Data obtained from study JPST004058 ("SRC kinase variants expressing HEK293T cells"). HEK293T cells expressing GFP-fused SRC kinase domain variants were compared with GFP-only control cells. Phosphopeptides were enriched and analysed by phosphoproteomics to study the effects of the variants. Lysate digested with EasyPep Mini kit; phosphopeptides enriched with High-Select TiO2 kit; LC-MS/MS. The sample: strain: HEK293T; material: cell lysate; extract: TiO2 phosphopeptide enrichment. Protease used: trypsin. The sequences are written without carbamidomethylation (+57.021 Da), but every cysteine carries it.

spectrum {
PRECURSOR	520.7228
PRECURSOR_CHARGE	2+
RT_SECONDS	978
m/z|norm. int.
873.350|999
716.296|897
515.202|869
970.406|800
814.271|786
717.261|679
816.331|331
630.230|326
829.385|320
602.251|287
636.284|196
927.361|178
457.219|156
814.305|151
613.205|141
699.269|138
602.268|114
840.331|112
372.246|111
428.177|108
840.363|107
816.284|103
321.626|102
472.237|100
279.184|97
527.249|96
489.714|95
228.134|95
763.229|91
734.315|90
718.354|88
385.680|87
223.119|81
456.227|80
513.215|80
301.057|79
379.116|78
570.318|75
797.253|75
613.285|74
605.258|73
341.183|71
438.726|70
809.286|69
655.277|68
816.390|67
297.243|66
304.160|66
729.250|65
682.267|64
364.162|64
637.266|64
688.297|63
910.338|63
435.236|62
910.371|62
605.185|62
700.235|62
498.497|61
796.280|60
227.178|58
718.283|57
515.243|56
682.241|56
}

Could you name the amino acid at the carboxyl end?
R (arginine).

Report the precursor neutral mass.
The expression (m/z − 1.00728) × 2 evaluates to 1039.431 Da.

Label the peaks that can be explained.
b2 227.18
y2 304.16
y5-H3PO4 602.25
y5 700.24
y6-H3PO4 716.30
y6-H2O 796.28
y6-NH3 797.25
y6 814.27
y7-H3PO4 829.39
y7-NH3 910.34
y7 927.36

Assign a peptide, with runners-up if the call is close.
LLNNS[Phospho]DER
Reliability: very strong
Close rivals: none

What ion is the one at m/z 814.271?
Assignment for m/z 814.271: y6, i.e. the last 6 residues (NNSDER), charge 1+.

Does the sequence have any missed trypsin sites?
There are none.